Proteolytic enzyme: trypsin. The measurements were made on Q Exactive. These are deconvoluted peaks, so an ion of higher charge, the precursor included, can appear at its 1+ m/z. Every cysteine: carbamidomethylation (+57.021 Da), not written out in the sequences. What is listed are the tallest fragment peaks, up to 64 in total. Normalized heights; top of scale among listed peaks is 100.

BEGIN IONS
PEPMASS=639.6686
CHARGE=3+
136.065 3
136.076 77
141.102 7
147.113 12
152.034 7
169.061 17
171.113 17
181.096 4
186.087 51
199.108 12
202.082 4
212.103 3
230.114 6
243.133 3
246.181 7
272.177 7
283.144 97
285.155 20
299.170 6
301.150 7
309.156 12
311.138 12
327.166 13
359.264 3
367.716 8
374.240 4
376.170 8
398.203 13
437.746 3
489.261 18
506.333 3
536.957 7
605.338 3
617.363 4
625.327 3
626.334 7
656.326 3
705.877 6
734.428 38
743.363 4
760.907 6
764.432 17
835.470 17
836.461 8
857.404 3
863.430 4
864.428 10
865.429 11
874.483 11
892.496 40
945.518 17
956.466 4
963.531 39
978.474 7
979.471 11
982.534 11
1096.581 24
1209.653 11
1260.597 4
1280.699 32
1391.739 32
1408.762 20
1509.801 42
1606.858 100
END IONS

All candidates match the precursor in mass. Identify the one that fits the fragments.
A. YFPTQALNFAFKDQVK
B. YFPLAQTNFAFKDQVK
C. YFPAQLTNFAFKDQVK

The answer is A. b and y ions that find a matching peak: 16 for A, 12 for B and 12 for C.

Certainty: confident
Assignments:
- immonium Y, 136.076
- y1, 147.113
- int PT-CO, 171.113
- int PT-H2O, 181.096
- int PT, 199.108
- int TQ-H2O, 212.103
- int TQ, 230.114
- y2, 246.181
- a2, 283.144
- int ALN, 299.170
- int TQA, 301.150
- int PTQ-H2O, 309.156
- b2, 311.138
- int PTQ, 327.166
- y3, 374.240
- int PTQA, 398.203
- y4, 489.261
- y10^2, 605.338
- y5, 617.363
- int PTQALN, 625.327
- y6, 764.432
- y7, 835.470
- y8, 982.534
- y9, 1096.581
- y10, 1209.653
- y11, 1280.699
- y12-NH3, 1391.739
- y12, 1408.762
- y13, 1509.801
- y14, 1606.858